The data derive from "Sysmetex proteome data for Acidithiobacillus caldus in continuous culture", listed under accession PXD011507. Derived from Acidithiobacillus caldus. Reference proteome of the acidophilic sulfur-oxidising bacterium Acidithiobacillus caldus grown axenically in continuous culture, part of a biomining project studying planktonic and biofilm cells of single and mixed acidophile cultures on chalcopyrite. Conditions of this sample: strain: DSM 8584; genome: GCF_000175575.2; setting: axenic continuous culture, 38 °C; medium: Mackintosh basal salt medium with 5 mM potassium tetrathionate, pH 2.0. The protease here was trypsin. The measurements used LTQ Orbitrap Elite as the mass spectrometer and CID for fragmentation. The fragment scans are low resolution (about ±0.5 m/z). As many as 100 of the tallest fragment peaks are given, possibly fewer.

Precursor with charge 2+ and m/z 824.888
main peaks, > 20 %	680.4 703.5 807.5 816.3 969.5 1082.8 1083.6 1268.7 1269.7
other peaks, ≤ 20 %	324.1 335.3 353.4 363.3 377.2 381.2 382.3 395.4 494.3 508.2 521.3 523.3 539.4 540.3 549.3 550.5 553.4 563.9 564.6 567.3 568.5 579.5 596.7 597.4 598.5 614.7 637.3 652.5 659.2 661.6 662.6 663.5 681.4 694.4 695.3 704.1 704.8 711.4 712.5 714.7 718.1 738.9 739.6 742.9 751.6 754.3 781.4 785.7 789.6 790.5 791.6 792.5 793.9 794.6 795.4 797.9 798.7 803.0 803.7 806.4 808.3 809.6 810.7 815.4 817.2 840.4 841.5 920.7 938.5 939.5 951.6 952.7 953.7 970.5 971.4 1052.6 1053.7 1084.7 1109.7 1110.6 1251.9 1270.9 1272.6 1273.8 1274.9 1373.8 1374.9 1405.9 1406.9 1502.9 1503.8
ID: ATAHWLEENGYTEK
ID confidence: confident, 99%
Modifications: none; Monoisotopic mass: 1647.7529 Da; Cleavages seen: 12 of 13; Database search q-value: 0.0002
Fragment annotation: {"parent-H2O²⁺": 816.3, "y11²⁺": 703.5, "y9": 1082.8, "y10": 1268.7, "y10 isotope": 1269.7, "y9 isotope": 1083.6, "y8": 969.5, "b6": 680.4, "b5": 567.3, "y8 isotope": 970.5, "b7": 809.6, "b4": 381.2, "y12²⁺": 738.9, "y6": 711.4, "y7": 840.4, "a5": 539.4, "y5": 597.4, "b8": 938.5, "b5-H2O": 549.3, "b7 isotope": 810.7, "y7 isotope": 841.5, "b6 isotope": 681.4, "y3": 377.2, "b11": 1272.6, "b5 isotope": 568.5, "b11 isotope": 1273.8, "b6-H2O": 662.6, "b9": 1052.6, "y5 isotope": 598.5, "b10": 1109.7, "y4": 540.3, "b13": 1502.9, "a6": 652.5, "y4-NH3": 523.3, "b8 isotope": 939.5, "b5-H2O isotope": 550.5, "b12": 1373.8, "b10 isotope": 1110.6, "y11 isotope": 1406.9, "y11": 1405.9, "b4-H2O": 363.3, "b4 isotope": 382.3, "b12 isotope": 1374.9}